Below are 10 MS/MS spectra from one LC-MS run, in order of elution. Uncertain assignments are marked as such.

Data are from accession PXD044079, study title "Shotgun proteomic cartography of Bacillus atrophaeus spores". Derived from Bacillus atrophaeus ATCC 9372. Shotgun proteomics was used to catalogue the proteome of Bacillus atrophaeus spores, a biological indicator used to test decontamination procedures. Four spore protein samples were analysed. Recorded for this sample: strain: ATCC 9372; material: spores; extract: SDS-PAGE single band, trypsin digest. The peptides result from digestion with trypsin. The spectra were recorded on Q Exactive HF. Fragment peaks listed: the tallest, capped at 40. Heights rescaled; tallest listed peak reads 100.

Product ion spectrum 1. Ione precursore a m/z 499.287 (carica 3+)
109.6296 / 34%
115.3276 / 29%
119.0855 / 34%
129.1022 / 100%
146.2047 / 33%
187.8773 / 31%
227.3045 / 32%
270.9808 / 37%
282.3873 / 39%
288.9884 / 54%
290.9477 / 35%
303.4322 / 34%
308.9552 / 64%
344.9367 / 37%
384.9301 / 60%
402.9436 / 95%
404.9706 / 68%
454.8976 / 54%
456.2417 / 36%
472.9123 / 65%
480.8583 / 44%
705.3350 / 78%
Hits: no peptide assigned

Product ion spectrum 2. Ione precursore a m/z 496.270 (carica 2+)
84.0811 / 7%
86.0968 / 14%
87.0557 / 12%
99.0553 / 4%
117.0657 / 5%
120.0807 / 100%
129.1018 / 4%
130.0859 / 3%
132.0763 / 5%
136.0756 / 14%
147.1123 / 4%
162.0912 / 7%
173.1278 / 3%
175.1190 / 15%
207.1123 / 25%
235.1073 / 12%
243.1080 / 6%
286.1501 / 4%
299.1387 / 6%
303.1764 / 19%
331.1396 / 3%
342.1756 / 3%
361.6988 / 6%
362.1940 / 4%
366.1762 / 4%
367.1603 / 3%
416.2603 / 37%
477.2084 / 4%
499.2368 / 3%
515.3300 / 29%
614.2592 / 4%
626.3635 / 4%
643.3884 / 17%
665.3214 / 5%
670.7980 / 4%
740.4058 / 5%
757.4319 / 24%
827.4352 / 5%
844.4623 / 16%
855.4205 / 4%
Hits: no reliable match

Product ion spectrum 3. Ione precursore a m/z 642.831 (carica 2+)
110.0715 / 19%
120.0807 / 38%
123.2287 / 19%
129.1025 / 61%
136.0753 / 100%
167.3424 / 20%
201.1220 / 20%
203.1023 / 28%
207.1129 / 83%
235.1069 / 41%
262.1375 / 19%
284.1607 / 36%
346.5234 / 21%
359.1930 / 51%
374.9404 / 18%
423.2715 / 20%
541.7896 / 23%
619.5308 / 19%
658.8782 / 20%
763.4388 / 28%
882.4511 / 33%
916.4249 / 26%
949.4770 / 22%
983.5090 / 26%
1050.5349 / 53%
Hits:
  AYTADYLKPDK: outside chance, 35%
  something else: favoured, 65%
Marked peaks:
110.0715 / 19% ?
120.0807 / 38% ?
123.2287 / 19% ?
129.1025 / 61% y1-H2O
136.0753 / 100% Imm-Y
167.3424 / 20% ?
201.1220 / 20% ?
203.1023 / 28% ?
207.1129 / 83% a2
235.1069 / 41% b2
262.1375 / 19% y2
284.1607 / 36% ?
346.5234 / 21% ?
359.1930 / 51% y3
374.9404 / 18% ?
423.2715 / 20% ?
541.7896 / 23% ?
619.5308 / 19% ?
658.8782 / 20% ?
763.4388 / 28% y6
882.4511 / 33% ?
916.4249 / 26% ?
949.4770 / 22% ?
983.5090 / 26% ?
1050.5349 / 53% y9

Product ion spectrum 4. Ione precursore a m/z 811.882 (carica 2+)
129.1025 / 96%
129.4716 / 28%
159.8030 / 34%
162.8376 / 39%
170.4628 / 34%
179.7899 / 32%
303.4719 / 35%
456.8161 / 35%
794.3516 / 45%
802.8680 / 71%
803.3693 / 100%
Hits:
  KLFAYTADYEDMR: uncertain, 45%
  something else: uncertain, 55%
Marked peaks:
129.1025 / 96% ?
129.4716 / 28% ?
159.8030 / 34% ?
162.8376 / 39% ?
170.4628 / 34% ?
179.7899 / 32% ?
303.4719 / 35% ?
456.8161 / 35% ?
794.3516 / 45% ?
802.8680 / 71% prec-H2O^2
803.3693 / 100% prec-NH3^2

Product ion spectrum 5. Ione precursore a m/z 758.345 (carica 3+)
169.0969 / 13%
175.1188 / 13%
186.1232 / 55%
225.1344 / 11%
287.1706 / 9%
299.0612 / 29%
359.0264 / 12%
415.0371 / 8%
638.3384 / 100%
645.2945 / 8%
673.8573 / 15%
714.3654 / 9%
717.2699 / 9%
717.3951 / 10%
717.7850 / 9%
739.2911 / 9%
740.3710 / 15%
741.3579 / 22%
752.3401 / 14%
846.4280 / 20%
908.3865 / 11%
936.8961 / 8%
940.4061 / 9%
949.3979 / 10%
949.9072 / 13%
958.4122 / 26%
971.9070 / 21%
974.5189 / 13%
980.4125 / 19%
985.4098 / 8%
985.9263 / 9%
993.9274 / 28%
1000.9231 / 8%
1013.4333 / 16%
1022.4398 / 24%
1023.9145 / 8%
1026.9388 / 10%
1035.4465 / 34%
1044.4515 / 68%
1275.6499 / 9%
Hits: unidentified

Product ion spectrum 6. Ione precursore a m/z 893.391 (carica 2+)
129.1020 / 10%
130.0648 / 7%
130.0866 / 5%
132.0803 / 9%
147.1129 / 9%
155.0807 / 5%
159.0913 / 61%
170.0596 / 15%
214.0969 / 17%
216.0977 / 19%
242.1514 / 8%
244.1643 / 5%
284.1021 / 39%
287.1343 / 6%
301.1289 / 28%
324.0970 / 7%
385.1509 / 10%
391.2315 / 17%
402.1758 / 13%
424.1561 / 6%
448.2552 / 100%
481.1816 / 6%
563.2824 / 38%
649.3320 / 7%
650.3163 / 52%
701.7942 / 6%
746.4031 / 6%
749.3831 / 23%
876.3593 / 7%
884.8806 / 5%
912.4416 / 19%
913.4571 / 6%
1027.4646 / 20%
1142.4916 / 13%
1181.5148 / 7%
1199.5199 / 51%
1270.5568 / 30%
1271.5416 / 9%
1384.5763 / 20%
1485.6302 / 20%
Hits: no reliable match

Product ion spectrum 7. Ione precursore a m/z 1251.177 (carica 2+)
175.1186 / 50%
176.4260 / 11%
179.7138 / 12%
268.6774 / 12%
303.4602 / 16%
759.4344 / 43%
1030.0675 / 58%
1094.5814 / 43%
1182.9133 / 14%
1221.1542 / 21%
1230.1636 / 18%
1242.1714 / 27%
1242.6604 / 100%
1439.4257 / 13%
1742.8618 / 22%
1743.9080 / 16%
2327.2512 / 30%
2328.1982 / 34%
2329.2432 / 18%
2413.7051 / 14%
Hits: no reliable match

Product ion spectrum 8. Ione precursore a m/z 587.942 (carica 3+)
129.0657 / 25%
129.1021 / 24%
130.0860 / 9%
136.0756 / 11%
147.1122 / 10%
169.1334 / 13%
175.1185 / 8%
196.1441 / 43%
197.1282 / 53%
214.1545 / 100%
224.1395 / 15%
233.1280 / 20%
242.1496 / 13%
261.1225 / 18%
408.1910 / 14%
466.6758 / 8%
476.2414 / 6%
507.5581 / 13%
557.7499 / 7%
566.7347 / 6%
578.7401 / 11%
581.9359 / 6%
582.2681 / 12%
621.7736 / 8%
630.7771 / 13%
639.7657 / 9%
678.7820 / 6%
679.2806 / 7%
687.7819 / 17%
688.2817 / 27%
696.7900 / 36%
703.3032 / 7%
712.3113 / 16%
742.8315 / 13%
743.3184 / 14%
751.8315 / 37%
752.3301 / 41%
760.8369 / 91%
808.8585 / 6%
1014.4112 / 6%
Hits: no confident match

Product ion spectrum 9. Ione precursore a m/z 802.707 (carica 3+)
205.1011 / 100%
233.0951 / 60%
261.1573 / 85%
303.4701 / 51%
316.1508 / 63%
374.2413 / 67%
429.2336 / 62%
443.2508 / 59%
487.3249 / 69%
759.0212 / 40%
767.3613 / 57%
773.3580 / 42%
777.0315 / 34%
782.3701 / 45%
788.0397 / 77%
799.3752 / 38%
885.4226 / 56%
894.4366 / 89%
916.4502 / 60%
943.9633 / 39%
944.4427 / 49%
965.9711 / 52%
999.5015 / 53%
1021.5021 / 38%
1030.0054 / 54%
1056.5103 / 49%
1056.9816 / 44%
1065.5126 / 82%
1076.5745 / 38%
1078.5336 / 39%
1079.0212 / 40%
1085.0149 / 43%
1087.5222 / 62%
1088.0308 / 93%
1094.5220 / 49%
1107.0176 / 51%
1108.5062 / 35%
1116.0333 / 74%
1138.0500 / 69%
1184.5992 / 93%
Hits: unassigned

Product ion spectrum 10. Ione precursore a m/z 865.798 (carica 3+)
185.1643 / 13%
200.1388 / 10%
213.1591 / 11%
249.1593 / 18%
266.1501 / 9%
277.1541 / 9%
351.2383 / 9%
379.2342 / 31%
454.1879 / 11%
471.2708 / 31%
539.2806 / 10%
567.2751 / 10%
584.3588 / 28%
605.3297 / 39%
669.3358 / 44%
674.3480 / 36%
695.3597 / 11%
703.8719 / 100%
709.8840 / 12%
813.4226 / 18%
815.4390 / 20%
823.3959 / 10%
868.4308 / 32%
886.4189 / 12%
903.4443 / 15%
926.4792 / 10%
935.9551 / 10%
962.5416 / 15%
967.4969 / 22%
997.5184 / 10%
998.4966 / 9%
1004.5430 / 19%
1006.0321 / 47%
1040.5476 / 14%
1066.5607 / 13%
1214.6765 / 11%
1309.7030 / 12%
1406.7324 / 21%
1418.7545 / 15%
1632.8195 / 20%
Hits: unassigned